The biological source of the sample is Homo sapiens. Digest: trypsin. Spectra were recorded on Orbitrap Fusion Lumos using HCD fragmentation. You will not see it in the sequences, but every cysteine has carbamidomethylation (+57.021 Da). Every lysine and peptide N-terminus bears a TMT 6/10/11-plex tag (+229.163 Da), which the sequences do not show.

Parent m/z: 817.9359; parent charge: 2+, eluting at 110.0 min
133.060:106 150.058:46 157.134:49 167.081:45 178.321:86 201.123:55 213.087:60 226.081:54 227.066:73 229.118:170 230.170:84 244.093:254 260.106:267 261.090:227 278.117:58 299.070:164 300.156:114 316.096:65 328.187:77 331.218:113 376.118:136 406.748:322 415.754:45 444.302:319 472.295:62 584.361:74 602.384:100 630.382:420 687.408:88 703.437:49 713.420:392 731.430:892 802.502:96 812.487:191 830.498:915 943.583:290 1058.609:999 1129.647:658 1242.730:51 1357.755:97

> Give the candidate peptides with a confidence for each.
TLWTVLDAIDQM
Assignment confidence: 99%

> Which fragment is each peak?
150.058 [y1] | 201.123 [internal TV] | 229.118 [internal LD] | 230.170 [cleaved tag] | 244.093 [internal DQ] | 260.106 [y2-H2O] | 261.090 [y2-NH3] | 278.117 [y2] | 300.156 [internal LDA] | 328.187 [internal VLD] | 331.218 [b1] | 376.118 [y3-NH3] | 444.302 [b2] | 602.384 [a3] | 630.382 [b3] | 703.437 [a4] | 713.420 [b4-H2O] | 731.430 [b4] | 802.502 [a5] | 812.487 [b5-H2O] | 830.498 [b5] | 943.583 [b6] | 1058.609 [b7] | 1129.647 [b8] | 1242.730 [b9] | 1357.755 [b10]

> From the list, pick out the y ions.
y1 and y2.